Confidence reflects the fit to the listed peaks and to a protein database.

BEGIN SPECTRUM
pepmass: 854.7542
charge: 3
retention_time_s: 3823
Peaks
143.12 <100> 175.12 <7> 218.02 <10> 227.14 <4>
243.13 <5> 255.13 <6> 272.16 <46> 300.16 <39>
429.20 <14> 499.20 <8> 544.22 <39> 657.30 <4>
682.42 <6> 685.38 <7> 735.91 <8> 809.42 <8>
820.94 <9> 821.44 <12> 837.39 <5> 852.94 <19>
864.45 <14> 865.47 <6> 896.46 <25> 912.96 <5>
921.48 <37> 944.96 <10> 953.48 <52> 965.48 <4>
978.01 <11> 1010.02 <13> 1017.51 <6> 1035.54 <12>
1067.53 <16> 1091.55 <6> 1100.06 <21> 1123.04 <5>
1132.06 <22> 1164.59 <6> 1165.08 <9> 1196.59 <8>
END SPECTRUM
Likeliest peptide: (cam)-LEEDINSSM(ox)TNSTAASRPPVTLR
Reliability: 0.80
Competing matches: LE(cam)EDINSSM(ox)TNSTAASRPPVTLR - 0.10
The peaks do not settle the modification site.
Protein: Poly(rC)-binding protein 1 (PCBP1, Q15365); Position in protein: 79-101; Protein's organism: Homo sapiens; Measured neutral mass: 2561.241 Da
Fragment matches, assuming the first: 143.12 a1, 175.12 y1, 272.16 a2, 300.16 b2, 429.20 b3, 544.22 b4, 657.30 b5, 682.42 y6, 685.38 y13^2+, 735.91 y14^2+, 809.42 y15^2+, 820.94 y16-CH4SO^2+, 821.44 y16-CH4SO^2+ isotope, 852.94 y16^2+, 864.45 y17-CH4SO^2+, 896.46 y17^2+, 921.48 y18-CH4SO^2+, 944.96 y18-NH3^2+, 953.48 y18^2+, 978.01 y19-CH4SO^2+, 1010.02 y19^2+, 1035.54 y20-CH4SO^2+, 1067.53 y20^2+, 1100.06 y21-CH4SO^2+, 1123.04 y21-H2O^2+, 1132.06 y21^2+, 1196.59 y22^2+

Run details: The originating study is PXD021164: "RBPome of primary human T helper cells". Species of origin: Homo sapiens. Conditions of this sample: material: CD4+ T helper cells (TH0 culture); treatment: UV crosslinking; extract: oligo-dT RNA interactome capture eluate, RNase treated. The digest was prepared with trypsin. Setup: Q Exactive HF, HCD.